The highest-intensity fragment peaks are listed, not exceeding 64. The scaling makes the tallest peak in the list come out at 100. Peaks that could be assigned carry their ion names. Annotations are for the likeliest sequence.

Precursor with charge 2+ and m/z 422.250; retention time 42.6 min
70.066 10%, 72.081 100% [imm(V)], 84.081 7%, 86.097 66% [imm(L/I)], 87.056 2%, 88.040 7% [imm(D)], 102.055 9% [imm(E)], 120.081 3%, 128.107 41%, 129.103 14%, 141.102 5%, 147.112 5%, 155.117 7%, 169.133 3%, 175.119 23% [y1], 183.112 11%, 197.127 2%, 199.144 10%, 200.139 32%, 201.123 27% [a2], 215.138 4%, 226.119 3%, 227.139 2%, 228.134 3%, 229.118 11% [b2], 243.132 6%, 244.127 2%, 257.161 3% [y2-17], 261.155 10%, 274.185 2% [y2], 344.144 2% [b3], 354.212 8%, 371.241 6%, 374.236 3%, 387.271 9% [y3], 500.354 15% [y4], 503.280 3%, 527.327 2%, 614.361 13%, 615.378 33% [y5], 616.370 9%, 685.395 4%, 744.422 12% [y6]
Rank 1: VEDILVR (99%)
Mods: none; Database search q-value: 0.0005; Observed mass: 842.485 Da; Residues whose order the peaks leave open: none

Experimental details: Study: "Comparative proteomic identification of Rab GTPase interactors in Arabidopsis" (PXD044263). The analysed material came from Arabidopsis thaliana. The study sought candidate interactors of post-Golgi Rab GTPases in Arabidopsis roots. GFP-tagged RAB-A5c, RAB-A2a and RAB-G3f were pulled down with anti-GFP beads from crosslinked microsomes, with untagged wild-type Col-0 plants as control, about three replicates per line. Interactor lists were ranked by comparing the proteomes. Conditions of this sample: strain: Col-0; material: roots; treatment: naphthyl acetic acid; dose: 5 µM; time: 3 days after treatment (17 days growth); medium: 0.3x Murashige and Skoog, 1% sucrose, liquid; extract: anti-GFP co-immunoprecipitation of crosslinked microsomes. The peptides result from digestion with trypsin. Data acquired on Q Exactive.